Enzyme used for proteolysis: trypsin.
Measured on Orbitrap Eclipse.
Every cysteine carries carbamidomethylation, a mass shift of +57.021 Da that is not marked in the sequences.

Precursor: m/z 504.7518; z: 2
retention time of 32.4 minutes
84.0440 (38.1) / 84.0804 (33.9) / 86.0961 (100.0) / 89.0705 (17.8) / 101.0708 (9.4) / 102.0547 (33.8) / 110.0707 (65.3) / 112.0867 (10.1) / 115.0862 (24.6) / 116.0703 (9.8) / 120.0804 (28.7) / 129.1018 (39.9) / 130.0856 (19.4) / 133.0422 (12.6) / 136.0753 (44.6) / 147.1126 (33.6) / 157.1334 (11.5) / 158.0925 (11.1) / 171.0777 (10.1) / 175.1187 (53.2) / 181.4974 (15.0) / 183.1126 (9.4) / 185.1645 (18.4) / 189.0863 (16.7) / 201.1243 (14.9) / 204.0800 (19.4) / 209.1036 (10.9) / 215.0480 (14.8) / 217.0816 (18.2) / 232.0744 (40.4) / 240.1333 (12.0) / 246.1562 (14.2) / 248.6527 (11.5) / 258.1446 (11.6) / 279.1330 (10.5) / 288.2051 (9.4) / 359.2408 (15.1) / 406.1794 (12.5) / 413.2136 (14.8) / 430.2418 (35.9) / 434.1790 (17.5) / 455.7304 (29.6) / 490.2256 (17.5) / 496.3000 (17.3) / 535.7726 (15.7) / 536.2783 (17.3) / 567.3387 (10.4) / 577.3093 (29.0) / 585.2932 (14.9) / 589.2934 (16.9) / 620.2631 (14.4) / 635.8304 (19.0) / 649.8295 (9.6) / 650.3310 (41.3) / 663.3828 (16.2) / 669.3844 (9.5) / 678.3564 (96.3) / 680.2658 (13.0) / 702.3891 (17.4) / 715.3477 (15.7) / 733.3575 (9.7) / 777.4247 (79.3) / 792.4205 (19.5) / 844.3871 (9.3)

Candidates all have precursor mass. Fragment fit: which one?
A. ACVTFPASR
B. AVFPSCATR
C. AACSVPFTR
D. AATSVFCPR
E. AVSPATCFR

A, namely ACVTFPASR.

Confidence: almost certain
Identified fragments: 112.0867 [immonium R-NH3]; 120.0804 [immonium F]; 133.0422 [immonium C(cam)]; 158.0925 [y1-NH3]; 175.1187 [y1]; 204.0800 [a2]; 232.0744 [b2]; 413.2136 [y4-NH3]; 430.2418 [y4]; 577.3093 [y5]; 678.3564 [y6]; 777.4247 [y7]